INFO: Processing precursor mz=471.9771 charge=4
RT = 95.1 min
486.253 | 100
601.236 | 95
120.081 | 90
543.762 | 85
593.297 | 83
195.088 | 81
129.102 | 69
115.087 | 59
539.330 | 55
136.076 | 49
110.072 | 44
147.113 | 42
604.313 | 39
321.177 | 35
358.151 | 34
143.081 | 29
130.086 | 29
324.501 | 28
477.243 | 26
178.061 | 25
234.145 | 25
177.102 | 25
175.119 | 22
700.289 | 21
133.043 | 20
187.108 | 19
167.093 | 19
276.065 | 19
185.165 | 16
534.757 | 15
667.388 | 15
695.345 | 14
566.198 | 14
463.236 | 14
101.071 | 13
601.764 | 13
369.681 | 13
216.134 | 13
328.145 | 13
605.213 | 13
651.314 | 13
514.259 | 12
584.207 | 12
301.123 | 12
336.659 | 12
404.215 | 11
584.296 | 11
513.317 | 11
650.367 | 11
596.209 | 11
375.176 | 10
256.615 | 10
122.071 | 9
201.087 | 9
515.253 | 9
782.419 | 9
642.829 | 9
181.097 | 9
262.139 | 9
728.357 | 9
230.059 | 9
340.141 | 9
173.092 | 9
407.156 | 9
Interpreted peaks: imm. Q 101.071, imm. H 110.072, y(1)-H2O 129.102, y(1)-NH3 130.086, imm. Y 136.076, y(1) 147.113, a(2) 167.093, b(2) 195.088, y(2)-H2O 216.134, y(2) 234.145, b(5)++ 301.123, y(3) 321.177, y(8)+++ 324.501, b(3)-H2O 340.141, b(3) 358.151, internal YQN[Deamidated] 407.156, y(8)-H2O++ 477.243, y(8)++ 486.253, internal VREE 514.259, y(9)-H2O++ 534.757, y(9)++ 543.762, b(5)-NH3 584.207, y(10)-H2O++ 584.296, y(10)++ 593.297, b(5) 601.236, y(11)++ 642.829
Likeliest peptide: GHYQN[Deamidated]VVDVREEHSSK (leaning, 75%); alternatively GHYQ[Deamidated]NVVDVREEHSSK (doubtful, 25%)
The doubt is over which residue is modified.
From protein: Semenogelin-2 (SEMG2, Q02383); Residues: 218-233; Precursor neutral mass: 1883.879 Da

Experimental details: Sample: Homo sapiens. The sample: material: ejaculated spermatozoa. Proteins were digested with trypsin. Dissociation method: HCD.